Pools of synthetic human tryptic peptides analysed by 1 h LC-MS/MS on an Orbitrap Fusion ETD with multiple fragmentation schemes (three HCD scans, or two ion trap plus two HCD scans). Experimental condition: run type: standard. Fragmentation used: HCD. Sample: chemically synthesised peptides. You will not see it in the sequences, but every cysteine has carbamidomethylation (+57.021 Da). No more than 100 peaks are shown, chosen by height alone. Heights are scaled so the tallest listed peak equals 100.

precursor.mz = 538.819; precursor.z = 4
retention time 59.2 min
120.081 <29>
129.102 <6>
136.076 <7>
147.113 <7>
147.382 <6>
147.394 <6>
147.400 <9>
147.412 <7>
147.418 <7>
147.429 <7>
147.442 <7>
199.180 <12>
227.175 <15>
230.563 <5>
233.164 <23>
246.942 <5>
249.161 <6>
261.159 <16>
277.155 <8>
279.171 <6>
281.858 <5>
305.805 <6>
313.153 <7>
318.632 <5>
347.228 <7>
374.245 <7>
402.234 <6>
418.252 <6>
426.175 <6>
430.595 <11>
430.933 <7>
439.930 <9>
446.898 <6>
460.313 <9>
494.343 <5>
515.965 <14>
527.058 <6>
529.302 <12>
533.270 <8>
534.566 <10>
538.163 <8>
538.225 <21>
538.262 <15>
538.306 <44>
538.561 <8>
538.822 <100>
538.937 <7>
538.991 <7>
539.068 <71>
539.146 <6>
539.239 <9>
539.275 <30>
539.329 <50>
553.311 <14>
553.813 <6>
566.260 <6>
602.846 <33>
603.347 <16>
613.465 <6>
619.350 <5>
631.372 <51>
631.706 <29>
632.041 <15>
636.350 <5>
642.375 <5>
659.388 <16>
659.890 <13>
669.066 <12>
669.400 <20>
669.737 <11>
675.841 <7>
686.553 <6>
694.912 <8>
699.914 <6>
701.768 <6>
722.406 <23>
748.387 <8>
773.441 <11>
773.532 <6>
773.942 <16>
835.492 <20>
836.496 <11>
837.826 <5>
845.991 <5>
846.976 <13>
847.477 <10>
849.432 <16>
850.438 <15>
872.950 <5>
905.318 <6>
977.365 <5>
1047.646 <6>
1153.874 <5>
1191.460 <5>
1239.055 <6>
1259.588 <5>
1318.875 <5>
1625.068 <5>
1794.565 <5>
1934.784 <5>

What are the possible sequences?
FLVEKHTLHVIIDFILSK
Confidence: 99%
Other candidates: -

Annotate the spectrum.
p++++ = 538.822, p++++ M+1 = 539.068, y16+++ = 631.372, b10++ = 602.846, imm. F = 120.081, y16+++ M+1 = 631.706, y6 = 722.406, a2 = 233.164, y7 = 835.492, y17+++ M+1 = 669.400, b10++ M+1 = 603.347, b13++ M+1 = 773.942, b11++ = 659.388, b2 = 261.159, y16+++ M+2 = 632.041, int II = 227.175, b9++ = 553.311, b13+++ = 515.965, b11++ M+1 = 659.890, b14++ = 846.976, int II-CO = 199.180, y17+++ = 669.066, y17+++ M+2 = 669.737, b13++ = 773.441, y7 M+1 = 836.496, p-NH3++++ = 534.566, b14++ M+1 = 847.477, y4 = 460.313, b11+++ = 439.930, y3 = 347.228, int FIL = 374.245, y1 = 147.113, y1-H2O = 129.102, b9++ M+1 = 553.813, y12++ = 699.914, y9 = 1047.646, y7++ = 418.252, b10+++ = 402.234

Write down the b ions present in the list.
b2, b9, b10, b11, b13 and b14.

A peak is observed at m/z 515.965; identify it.
Ion b13+++ is the peak at m/z 515.965: the first 13 residues (FLVEKHTLHVIID), charge 3+.

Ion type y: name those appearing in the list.
y1, y3, y4, y6, y7, y9, y12, y16 and y17.